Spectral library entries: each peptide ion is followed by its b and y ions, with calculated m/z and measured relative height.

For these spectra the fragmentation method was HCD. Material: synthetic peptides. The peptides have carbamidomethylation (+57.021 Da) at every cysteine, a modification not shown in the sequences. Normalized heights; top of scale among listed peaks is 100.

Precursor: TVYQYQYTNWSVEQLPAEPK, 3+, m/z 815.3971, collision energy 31
• 147.113; I=35.33 y1
• 187.108; I=6.95 y3^2
• 201.123; I=36.13 b2
• 244.166; I=73.83 y2
• 271.153; I=5.11 y5^2
• 327.695; I=0.83 y6^2
• 364.187; I=12.72 b3
• 391.724; I=3.39 y7^2
• 444.245; I=7.75 y4
• 492.245; I=9.74 b4
• 541.298; I=100.00 y5
• 549.295; I=2.96 y10^2
• 642.335; I=0.54 y11^2
• 654.382; I=19.82 y6
• 655.309; I=14.31 b5
• 782.441; I=15.71 y7
• 783.367; I=7.44 b6
• 911.483; I=29.98 y8
• 946.430; I=3.90 b7
• 1010.552; I=17.94 y9
• 1097.584; I=18.66 y10
• 1161.521; I=3.76 b9
• 1283.663; I=7.06 y11
• 1347.600; I=1.04 b10
• 1397.706; I=1.92 y12
• 1434.632; I=1.50 b11

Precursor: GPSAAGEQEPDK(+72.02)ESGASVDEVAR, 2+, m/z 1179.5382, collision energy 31
• 155.081; I=4.91 b2
• 175.119; I=16.85 y1
• 242.114; I=6.95 b3
• 246.156; I=17.90 y2
• 313.151; I=4.83 b4
• 345.224; I=5.41 y3
• 384.188; I=16.39 b5
• 441.209; I=9.30 b6
• 474.267; I=20.34 y4
• 570.252; I=12.29 b7
• 589.294; I=11.80 y5
• 688.362; I=16.08 y6
• 698.310; I=13.77 b8
• 766.365; I=25.27 y14^2
• 775.394; I=25.17 y7
• 827.353; I=67.43 b9
• 846.432; I=2.92 y8
• 894.916; I=13.92 y16^2
• 903.453; I=15.75 y9
• 959.437; I=5.88 y17^2
• 987.948; I=3.02 y18^2
• 990.485; I=32.13 y10
• 1023.467; I=9.74 y19^2
• 1039.433; I=5.91 b11
• 1102.501; I=1.10 y21^2
• 1119.528; I=19.56 y11
• 1151.027; I=3.85 y22^2
• 1319.644; I=18.91 y12
• 1368.591; I=5.50 b13
• 1434.671; I=7.63 y13
• 1455.623; I=1.16 b14
• 1512.645; I=2.04 b15
• 1531.724; I=100.00 y14
• 1583.682; I=5.44 b16
• 1660.766; I=24.00 y15
• 1670.714; I=7.22 b17
• 1769.782; I=1.21 b18
• 1917.867; I=1.45 y17
• 1974.889; I=11.17 y18

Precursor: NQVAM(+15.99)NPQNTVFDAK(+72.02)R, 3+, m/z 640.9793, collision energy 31
• 175.119; I=11.54 y1
• 223.640; I=0.16 y3^2
• 243.109; I=20.04 b2
• 281.153; I=3.69 y4^2
• 354.687; I=3.24 y5^2
• 375.235; I=3.31 y2
• 413.214; I=3.82 b4
• 446.272; I=28.66 y3
• 561.299; I=18.27 y4
• 624.323; I=0.61 y10^2
• 708.367; I=100.00 y5
• 807.436; I=24.45 y6
• 908.484; I=21.15 y7
• 1022.527; I=25.61 y8
• 1114.495; I=1.14 b10
• 1213.563; I=0.32 b11

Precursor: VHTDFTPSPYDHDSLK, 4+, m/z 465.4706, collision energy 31
• 147.113; I=100.00 y1
• 237.135; I=21.11 b2
• 260.197; I=46.34 y2
• 300.161; I=1.08 y5^2
• 300.642; I=0.54 b5^2
• 338.182; I=3.28 b3
• 347.229; I=3.90 y3
• 351.166; I=8.79 b6^2
• 386.852; I=8.97 y10^3
• 439.206; I=2.98 y7^2
• 453.209; I=21.12 b4
• 462.256; I=1.90 y4
• 487.733; I=39.67 y8^2
• 531.249; I=11.03 y9^2
• 579.775; I=31.18 y10^2
• 599.315; I=13.26 y5
• 600.278; I=28.78 b5
• 630.299; I=0.85 y11^2
• 701.325; I=9.08 b6
• 714.342; I=7.40 y6
• 798.378; I=0.14 b7
• 877.405; I=6.27 y7
• 974.458; I=16.00 y8
• 1061.490; I=2.04 y9
• 1158.543; I=0.29 y10

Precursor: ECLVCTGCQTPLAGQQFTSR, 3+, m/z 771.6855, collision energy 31
• 175.119; I=13.40 y1
• 262.151; I=8.86 y2
• 290.081; I=38.21 b2
• 363.199; I=8.29 y3
• 383.696; I=0.29 y6^2
• 403.165; I=24.49 b3
• 447.725; I=1.69 y8^2
• 502.233; I=16.85 b4
• 504.267; I=6.40 y9^2
• 510.267; I=14.28 y4
• 552.793; I=30.66 y10^2
• 603.317; I=8.02 y11^2
• 638.326; I=11.02 y5
• 662.264; I=9.31 b5
• 667.347; I=1.01 y12^2
• 763.311; I=4.68 b6
• 766.384; I=9.12 y6
• 775.873; I=1.74 y14^2
• 820.333; I=3.46 b7
• 823.406; I=78.37 y7
• 826.396; I=1.23 y15^2
• 894.443; I=48.17 y8
• 906.412; I=1.71 y16^2
• 980.363; I=0.55 b8
• 1007.527; I=16.97 y9
• 1104.580; I=100.00 y10
• 1108.422; I=0.48 b9
• 1205.627; I=19.01 y11
• 1209.470; I=6.73 b10
• 1651.786; I=1.43 y15

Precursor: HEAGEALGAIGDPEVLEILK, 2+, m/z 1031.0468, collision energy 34
• 147.113; I=24.13 y1
• 260.197; I=32.40 y2
• 267.109; I=90.04 b2
• 338.146; I=13.23 b3
• 373.281; I=18.63 y3
• 395.167; I=11.99 b4
• 475.241; I=3.29 b10^2
• 502.324; I=16.70 y4
• 524.210; I=35.99 b5
• 595.247; I=48.34 b6
• 609.791; I=6.05 b13^2
• 615.408; I=15.20 y5
• 674.312; I=17.71 b14^2
• 708.331; I=47.07 b7
• 714.476; I=16.69 y6
• 723.847; I=8.02 b15^2
• 765.353; I=25.37 b8
• 780.389; I=4.80 b16^2
• 836.390; I=60.11 b9
• 901.452; I=11.94 b18^2
• 940.571; I=83.79 y8
• 949.474; I=46.85 b10
• 1006.495; I=10.71 b11
• 1055.598; I=8.09 y9
• 1112.620; I=26.07 y10
• 1121.522; I=100.00 b12
• 1225.704; I=16.27 y11
• 1296.741; I=7.35 y12
• 1347.618; I=29.17 b14
• 1353.762; I=36.45 y13
• 1446.686; I=15.27 b15
• 1466.846; I=11.49 y14
• 1537.884; I=10.28 y15
• 1559.770; I=4.73 b16
• 1688.813; I=11.88 b17
• 1723.948; I=5.58 y17
• 1794.985; I=11.35 y18

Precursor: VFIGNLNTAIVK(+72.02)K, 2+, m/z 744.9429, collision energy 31
• 147.113; I=14.66 y1
• 247.144; I=100.00 b2
• 347.229; I=48.46 y2
• 360.228; I=5.89 b3
• 366.237; I=0.03 y6^2
• 417.250; I=3.43 b4
• 446.297; I=22.24 y3
• 479.800; I=0.16 y8^2
• 531.293; I=3.12 b5
• 536.822; I=0.64 y9^2
• 559.381; I=15.34 y4
• 565.332; I=0.97 y10^2
• 621.874; I=3.88 y11^2
• 630.419; I=13.59 y5
• 644.377; I=3.30 b6
• 695.409; I=1.64 y12^2
• 731.466; I=14.70 y6
• 758.420; I=0.44 b7
• 845.509; I=34.86 y7
• 859.467; I=0.53 b8
• 930.504; I=0.36 b9
• 958.593; I=11.53 y8
• 1043.588; I=0.76 b10
• 1072.636; I=10.49 y9
• 1129.658; I=47.90 y10
• 1142.657; I=0.71 b11
• 1242.742; I=19.52 y11
• 1389.810; I=0.85 y12

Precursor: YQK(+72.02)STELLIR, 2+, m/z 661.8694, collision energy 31
• 175.119; I=23.21 y1
• 288.203; I=9.52 y2
• 292.129; I=46.09 b2
• 322.211; I=0.39 y5^2
• 401.287; I=11.87 y3
• 492.245; I=19.34 b3
• 514.371; I=14.95 y4
• 516.308; I=6.04 y8^2
• 579.277; I=0.95 b4
• 643.414; I=9.76 y5
• 680.325; I=0.20 b5
• 744.461; I=21.68 y6
• 809.368; I=0.11 b6
• 831.493; I=82.81 y7
• 922.452; I=0.29 b7
• 1031.609; I=100.00 y8
• 1035.536; I=0.15 b8
• 1148.620; I=0.10 b9
• 1159.668; I=4.14 y9

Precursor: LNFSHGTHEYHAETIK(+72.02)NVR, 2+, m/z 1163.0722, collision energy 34
• 175.119; I=38.26 y1
• 228.134; I=32.96 b2
• 274.187; I=10.27 y2
• 375.203; I=8.31 b3
• 388.230; I=12.87 y3
• 588.346; I=30.15 y4
• 599.294; I=10.99 b5
• 656.315; I=22.45 b6
• 701.430; I=14.77 y5
• 757.363; I=20.03 b7
• 784.894; I=8.77 y12^2
• 802.478; I=37.52 y6
• 812.861; I=10.34 b14^2
• 863.929; I=28.32 y14^2
• 894.422; I=16.52 b8
• 931.521; I=36.23 y7
• 932.458; I=48.63 y15^2
• 975.974; I=16.96 y16^2
• 1002.558; I=62.60 y8
• 1023.464; I=36.16 b9
• 1049.509; I=30.10 y17^2
• 1139.617; I=91.55 y9
• 1186.528; I=16.33 b10
• 1302.680; I=100.00 y10
• 1323.587; I=13.89 b11
• 1431.723; I=66.11 y11
• 1523.666; I=7.89 b13
• 1568.782; I=54.15 y12
• 1669.829; I=23.82 y13
• 1726.851; I=63.43 y14
• 1863.910; I=9.52 y15

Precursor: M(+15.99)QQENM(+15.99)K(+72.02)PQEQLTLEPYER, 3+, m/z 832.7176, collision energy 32
• 175.119; I=69.04 y1
• 276.101; I=21.02 b2
• 404.160; I=26.07 b3
• 454.230; I=2.27 y7^2
• 467.225; I=7.14 y3
• 533.202; I=8.48 b4
• 564.278; I=100.00 y4
• 647.245; I=7.91 b5
• 693.320; I=33.03 y5
• 703.352; I=11.27 y11^2
• 751.878; I=11.66 y12^2
• 794.281; I=21.50 b6
• 806.404; I=42.90 y6
• 907.452; I=44.70 y7
• 994.397; I=21.03 b7
• 1015.464; I=1.03 b16^2
• 1020.536; I=25.46 y8
• 1148.595; I=20.64 y9
• 1277.637; I=14.42 y10
• 1348.551; I=8.92 b10
• 1405.696; I=4.69 y11
• 1502.749; I=7.97 y12

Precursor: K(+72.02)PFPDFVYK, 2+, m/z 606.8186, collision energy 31
• 147.113; I=51.46 y1
• 298.176; I=41.14 b2
• 310.176; I=76.86 y2
• 384.700; I=11.05 y6^2
• 409.245; I=7.87 y3
• 445.245; I=63.23 b3
• 506.761; I=18.64 y8^2
• 542.297; I=17.03 b4
• 556.313; I=22.40 y4
• 657.324; I=14.60 b5
• 671.340; I=4.87 y5
• 768.393; I=100.00 y6
• 804.393; I=19.46 b6
• 903.461; I=21.08 b7
• 915.461; I=33.59 y7
• 1012.514; I=48.24 y8
• 1066.524; I=4.97 b8